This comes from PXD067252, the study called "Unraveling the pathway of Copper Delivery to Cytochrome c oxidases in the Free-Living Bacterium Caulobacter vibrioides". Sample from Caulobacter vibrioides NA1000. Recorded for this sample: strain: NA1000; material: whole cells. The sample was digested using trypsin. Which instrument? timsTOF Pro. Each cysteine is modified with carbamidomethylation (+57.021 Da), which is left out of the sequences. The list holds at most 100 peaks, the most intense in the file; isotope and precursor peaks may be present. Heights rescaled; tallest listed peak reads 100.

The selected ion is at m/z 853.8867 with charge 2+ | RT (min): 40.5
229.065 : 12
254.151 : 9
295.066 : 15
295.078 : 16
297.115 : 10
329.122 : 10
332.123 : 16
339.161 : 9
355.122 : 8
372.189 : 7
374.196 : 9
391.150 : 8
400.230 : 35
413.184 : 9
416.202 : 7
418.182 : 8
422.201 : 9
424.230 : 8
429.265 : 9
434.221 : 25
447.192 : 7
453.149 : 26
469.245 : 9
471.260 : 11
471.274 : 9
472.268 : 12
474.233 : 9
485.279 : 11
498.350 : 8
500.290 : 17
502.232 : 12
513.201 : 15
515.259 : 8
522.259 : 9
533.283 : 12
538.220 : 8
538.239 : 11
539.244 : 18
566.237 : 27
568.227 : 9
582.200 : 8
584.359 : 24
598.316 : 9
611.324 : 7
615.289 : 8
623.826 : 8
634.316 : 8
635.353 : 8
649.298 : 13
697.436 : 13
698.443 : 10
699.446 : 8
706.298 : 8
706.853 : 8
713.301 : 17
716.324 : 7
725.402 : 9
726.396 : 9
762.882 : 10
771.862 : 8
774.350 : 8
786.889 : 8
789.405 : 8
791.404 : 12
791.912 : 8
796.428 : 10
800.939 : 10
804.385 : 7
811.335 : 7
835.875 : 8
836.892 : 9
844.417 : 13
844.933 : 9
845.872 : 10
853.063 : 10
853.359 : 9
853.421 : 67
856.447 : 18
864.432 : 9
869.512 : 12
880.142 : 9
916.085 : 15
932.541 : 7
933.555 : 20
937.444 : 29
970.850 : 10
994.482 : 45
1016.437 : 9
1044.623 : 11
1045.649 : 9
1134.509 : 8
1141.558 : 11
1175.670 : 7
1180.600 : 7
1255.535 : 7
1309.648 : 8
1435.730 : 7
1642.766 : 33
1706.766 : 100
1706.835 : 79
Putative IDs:
* M[+15.9949]M[+15.9949]TGLFGGEGFIMQR (confidence 0.99)
Chemical formula: C73H115N19O22S3; Calculated monoisotopic mass: 1705.7626 Da; Error: -2.2 ppm; Intensity explained: 25%; Cleavages seen: 6 of 14; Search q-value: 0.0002; Taxon: Caulobacter vibrioides; Observed mass: 1705.759 Da; Order not shown by the fragments: T3-G4, G8-I12, M13-R15
Assigned peaks: 295.078 = b2, 434.221 = y3, 453.149 = b4, 502.232 = b5-64, 538.239 = a5, 566.237 = b5, 706.853 = y13^2, 713.301 = b6, 771.862 = y14-17^2, 937.444 = y8, 994.482 = y9, 1141.558 = y10, 1255.535 = b12-18, 1706.766 = prec